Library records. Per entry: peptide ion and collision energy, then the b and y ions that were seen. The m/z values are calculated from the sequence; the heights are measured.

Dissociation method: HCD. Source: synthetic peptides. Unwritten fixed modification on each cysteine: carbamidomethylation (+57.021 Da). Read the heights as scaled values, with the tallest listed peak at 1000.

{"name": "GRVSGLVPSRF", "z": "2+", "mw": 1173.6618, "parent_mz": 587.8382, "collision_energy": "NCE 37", "peak_list": [[166.086,110,"y1"],[214.130,310,"b2"],[313.198,50,"b3"],[322.187,50,"y2"],[400.230,30,"b4"],[409.219,30,"y3"],[457.252,70,"b5"],[505.299,440,"b10++"],[506.272,580,"y4"],[559.327,40,"y10++"],[570.336,520,"b6"],[605.341,240,"y5"],[669.404,1000,"b7"],[718.425,100,"y6"],[766.457,20,"b8"],[775.446,320,"y7"],[853.489,140,"b9"],[862.478,660,"y8"],[961.547,420,"y9"]]}

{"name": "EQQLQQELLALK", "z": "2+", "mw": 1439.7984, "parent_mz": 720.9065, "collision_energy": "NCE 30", "peak_list": [[147.113,360,"y1"],[258.108,390,"b2"],[260.197,360,"y2"],[331.234,540,"y3"],[386.167,350,"b3"],[444.318,380,"y4"],[499.251,180,"b4"],[528.327,20,"y9++"],[557.402,240,"y5"],[592.356,60,"y10++"],[627.310,60,"b5"],[686.445,410,"y6"],[814.503,840,"y7"],[884.411,30,"b7"],[942.562,1000,"y8"],[997.495,40,"b8"],[1055.646,750,"y9"],[1183.704,470,"y10"]]}

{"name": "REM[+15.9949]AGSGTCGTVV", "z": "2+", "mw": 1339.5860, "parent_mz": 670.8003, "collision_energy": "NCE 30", "peak_list": [[118.086,65,"y1"],[217.155,661,"y2"],[286.151,65,"b2"],[403.677,161,"b8++"],[433.186,145,"b3"],[483.692,129,"b9++"],[504.223,194,"b4"],[512.203,177,"b10++"],[561.245,177,"b5"],[562.727,613,"b11++"],[612.261,81,"b12++"],[648.277,194,"b6"],[705.298,210,"b7"],[806.346,871,"b8"],[966.377,387,"b9"],[1023.398,290,"b10"],[1124.446,1000,"b11"],[1223.514,97,"b12"]]}

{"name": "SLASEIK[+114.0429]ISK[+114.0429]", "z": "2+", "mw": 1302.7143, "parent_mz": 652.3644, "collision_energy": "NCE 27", "peak_list": [[201.123,1000,"b2"],[261.156,530,"y1"],[272.160,440,"b3"],[348.188,960,"y2"],[359.193,130,"b4"],[408.751,10,"y5++"],[461.272,520,"y3"],[473.272,30,"y6++"],[488.235,220,"b5"],[516.788,90,"y7++"],[552.306,350,"y8++"],[601.319,150,"b6"],[608.848,40,"y9++"],[703.410,720,"y4"],[816.494,500,"y5"],[843.457,250,"b7"],[945.536,220,"y6"],[956.541,220,"b8"],[1032.568,580,"y7"],[1043.573,120,"b9"],[1103.605,590,"y8"]]}

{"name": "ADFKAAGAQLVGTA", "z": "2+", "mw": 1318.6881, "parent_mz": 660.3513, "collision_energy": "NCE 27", "peak_list": [[187.071,90,"b2"],[191.103,430,"y2"],[248.124,300,"y3"],[334.140,40,"b3"],[347.193,190,"y4"],[430.717,760,"b9++"],[460.277,100,"y5"],[462.235,60,"b4"],[487.259,820,"b10++"],[533.272,150,"b5"],[536.793,340,"b11++"],[565.304,140,"b12++"],[588.335,100,"y6"],[604.309,280,"b6"],[615.828,190,"b13++"],[661.330,150,"b7"],[732.367,270,"b8"],[787.431,90,"y9"],[860.426,1000,"b9"],[973.510,940,"b10"],[1072.579,730,"b11"],[1129.600,260,"b12"]]}

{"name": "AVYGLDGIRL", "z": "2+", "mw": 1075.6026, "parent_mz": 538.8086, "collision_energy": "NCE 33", "peak_list": [[171.113,240,"b2"],[288.203,60,"y2"],[334.176,60,"b3"],[343.713,20,"y6++"],[391.198,40,"b4"],[401.287,20,"y3"],[453.756,70,"y8++"],[458.309,480,"y4"],[573.336,400,"y5"],[619.309,10,"b6"],[686.420,240,"y6"],[743.441,930,"y7"],[906.504,1000,"y8"]]}

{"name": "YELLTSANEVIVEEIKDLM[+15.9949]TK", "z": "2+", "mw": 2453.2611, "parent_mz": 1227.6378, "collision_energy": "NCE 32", "peak_list": [[147.113,82,"y1"],[293.113,1000,"b2"],[395.196,164,"y3"],[406.197,869,"b3"],[508.280,180,"y4"],[519.281,180,"b4"],[620.329,148,"b5"],[623.307,180,"y5"],[751.402,279,"y6"],[864.486,131,"y7"],[968.501,115,"y17++"],[993.529,246,"y8"],[1021.484,180,"b9"],[1025.043,82,"y18++"],[1081.585,115,"y19++"],[1120.552,148,"b10"],[1122.571,394,"y9"],[1221.640,443,"y10"],[1334.724,410,"y11"],[1433.792,82,"y12"],[1562.835,98,"y13"],[1676.878,197,"y14"],[1747.915,115,"y15"],[1834.947,131,"y16"],[1935.994,115,"y17"]]}

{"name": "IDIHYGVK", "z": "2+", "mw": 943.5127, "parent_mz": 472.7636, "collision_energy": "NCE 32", "peak_list": [[147.113,280,"y1"],[229.118,260,"b2"],[246.181,40,"y2"],[302.166,220,"y5++"],[303.203,170,"y3"],[358.708,250,"y6++"],[416.222,320,"y7++"],[466.266,650,"y4"],[479.261,90,"b4"],[603.325,670,"y5"],[642.325,50,"b5"],[699.346,100,"b6"],[716.409,470,"y6"],[798.414,50,"b7"],[831.436,1000,"y7"]]}

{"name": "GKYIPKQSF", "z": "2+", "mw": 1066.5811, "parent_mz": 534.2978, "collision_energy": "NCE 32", "peak_list": [[166.086,100,"y1"],[186.124,400,"b2"],[253.118,90,"y2"],[349.187,270,"b3"],[381.177,90,"y3"],[462.271,190,"b4"],[505.787,10,"y8++"],[509.272,80,"y4"],[606.325,1000,"y5"],[687.419,20,"b6"],[719.409,190,"y6"],[815.477,20,"b7"],[882.472,110,"y7"],[902.509,10,"b8"]]}

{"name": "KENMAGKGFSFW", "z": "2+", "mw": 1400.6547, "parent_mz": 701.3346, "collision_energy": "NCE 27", "peak_list": [[205.097,950,"y1"],[258.145,180,"b2"],[352.166,690,"y2"],[372.188,140,"b3"],[408.705,30,"b8++"],[439.198,180,"y3"],[482.239,100,"b9++"],[503.228,280,"b4"],[525.755,190,"b10++"],[574.265,510,"b5"],[586.266,50,"y4"],[599.290,1000,"b11++"],[631.287,190,"b6"],[643.287,110,"y5"],[759.382,510,"b7"],[771.382,160,"y6"],[816.403,140,"b8"],[828.404,630,"y7"],[899.441,650,"y8"],[963.472,460,"b9"],[1030.481,230,"y9"],[1050.504,490,"b10"],[1144.524,760,"y10"],[1197.572,390,"b11"],[1273.567,540,"y11"]]}